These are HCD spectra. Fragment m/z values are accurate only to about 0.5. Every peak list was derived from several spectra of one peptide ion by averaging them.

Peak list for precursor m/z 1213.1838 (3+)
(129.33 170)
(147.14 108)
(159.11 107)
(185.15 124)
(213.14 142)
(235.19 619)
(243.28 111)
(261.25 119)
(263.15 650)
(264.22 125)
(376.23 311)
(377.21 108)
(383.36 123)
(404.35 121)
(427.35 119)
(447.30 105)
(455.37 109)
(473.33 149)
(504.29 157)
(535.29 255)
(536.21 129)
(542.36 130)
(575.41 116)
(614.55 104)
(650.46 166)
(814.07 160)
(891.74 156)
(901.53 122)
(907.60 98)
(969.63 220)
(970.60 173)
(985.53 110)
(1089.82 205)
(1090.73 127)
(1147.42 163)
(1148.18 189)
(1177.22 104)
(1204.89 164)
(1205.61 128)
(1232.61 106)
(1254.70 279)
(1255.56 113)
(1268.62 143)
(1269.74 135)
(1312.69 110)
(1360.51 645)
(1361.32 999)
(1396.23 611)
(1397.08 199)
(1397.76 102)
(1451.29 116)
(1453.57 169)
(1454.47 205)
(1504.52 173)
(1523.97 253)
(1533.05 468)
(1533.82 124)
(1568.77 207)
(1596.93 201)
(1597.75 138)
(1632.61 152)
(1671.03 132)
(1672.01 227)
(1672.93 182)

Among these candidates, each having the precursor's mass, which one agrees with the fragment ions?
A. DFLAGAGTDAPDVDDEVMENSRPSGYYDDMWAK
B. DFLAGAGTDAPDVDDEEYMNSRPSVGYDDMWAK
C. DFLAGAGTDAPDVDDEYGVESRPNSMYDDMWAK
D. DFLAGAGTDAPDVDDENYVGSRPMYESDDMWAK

Result: B, DFLAGAGTDAPDVDDEEYMNSRPSVGYDDMWAK.

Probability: 99%
Peaks accounted for:
147.14	y1
159.11	immonium W
235.19	a2
263.15	b2
376.23	b3
377.21	b3 isotope
383.36	y6++
404.35	y3
447.30	b4
504.29	b5
535.29	y4
575.41	b6
650.46	y5
985.53	y8
1089.82	y18++
1147.42	y19++
1204.89	y20++
1268.62	y11
1269.74	y11 isotope
1360.51	y23++
1453.57	y25++